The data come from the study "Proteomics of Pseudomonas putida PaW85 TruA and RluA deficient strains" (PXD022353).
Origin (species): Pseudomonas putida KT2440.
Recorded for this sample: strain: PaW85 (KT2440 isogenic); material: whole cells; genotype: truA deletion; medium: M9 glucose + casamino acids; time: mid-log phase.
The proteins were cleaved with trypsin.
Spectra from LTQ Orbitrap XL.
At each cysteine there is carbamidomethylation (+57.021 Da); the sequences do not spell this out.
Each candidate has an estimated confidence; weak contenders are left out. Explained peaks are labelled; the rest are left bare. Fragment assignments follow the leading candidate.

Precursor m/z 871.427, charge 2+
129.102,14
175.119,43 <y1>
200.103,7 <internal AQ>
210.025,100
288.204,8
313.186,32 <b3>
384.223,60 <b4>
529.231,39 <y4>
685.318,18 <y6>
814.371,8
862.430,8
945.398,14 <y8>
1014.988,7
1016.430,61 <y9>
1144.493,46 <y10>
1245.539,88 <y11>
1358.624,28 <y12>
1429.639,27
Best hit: LAQALTQAMEGVGHCR - 99%
PTMs: only the fixed ones; Matched intensity: 72%; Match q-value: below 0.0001; Residues whose order the peaks leave open: L1-Q3, M9-E10, G11-V12, G13-C15